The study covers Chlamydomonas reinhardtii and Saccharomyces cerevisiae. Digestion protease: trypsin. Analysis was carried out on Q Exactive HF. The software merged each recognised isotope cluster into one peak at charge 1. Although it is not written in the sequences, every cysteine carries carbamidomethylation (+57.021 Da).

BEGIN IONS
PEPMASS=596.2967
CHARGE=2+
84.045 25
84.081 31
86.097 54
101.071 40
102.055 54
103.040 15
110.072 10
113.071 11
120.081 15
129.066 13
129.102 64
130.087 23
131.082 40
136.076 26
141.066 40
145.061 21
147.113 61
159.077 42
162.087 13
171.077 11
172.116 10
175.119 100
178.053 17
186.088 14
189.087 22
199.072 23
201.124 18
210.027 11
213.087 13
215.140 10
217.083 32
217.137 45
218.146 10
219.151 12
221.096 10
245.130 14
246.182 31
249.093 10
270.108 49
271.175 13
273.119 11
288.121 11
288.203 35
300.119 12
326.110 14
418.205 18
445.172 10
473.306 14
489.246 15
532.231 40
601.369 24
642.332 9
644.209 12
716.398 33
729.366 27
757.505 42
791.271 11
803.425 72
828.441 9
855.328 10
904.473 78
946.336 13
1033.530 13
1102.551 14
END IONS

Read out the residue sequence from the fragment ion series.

In neutral form, the 2+ precursor at m/z 596.2967 has a mass of 1190.579 Da.

In the y series, reading runs from the C-terminus and begins at water plus a proton (19.018):
y1 147.113: +128.095 = K
y2 246.182: +99.069 = V
y4 473.306: +227.124 = tentatively A + R, or L/I + N, or Q + V, order unknown
y5 601.369: +128.063 = Q
y6 716.398: +115.029 = D
y7 803.425: +87.027 = S
y8 904.473: +101.048 = T
y9 1033.530: +129.057 = E
The whole peptide (MH+) lies 158.06 above the last y ion, matching tentatively A + S, or G + T, order unknown

b series | from N-terminus | start H+ (1.007):
b2 159.077: +158.070 = tentatively A + S, or G + T, order unknown
b3 288.121: +129.044 = E

Combined: (158.070 Da)ETSDQ(227.124 Da)VK. These steps give only the mass of each gap.

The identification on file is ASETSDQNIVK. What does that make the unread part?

Gap 158.070 -> AS (158.069)
Gap 227.124 -> NI (227.127)
Calculated mass 1190.578 Da; observed 1190.579 Da.

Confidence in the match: 99%
Peak labels: Imm-E-H2O 84.045; Imm-K-NH3 84.081; Imm-L/I 86.097; Imm-Q 101.071; Imm-E 102.055; y1-H2O 129.102; y1-NH3 130.087; a2 131.082; b2-H2O 141.066; y1 147.113; b2 159.077; y2 246.182; b3-H2O 270.108; b3 288.121; int. SDQN 445.172; y4 473.306; y5 601.369; y6 716.398; y7 803.425; y8 904.473; y9 1033.530; y10-H2O 1102.551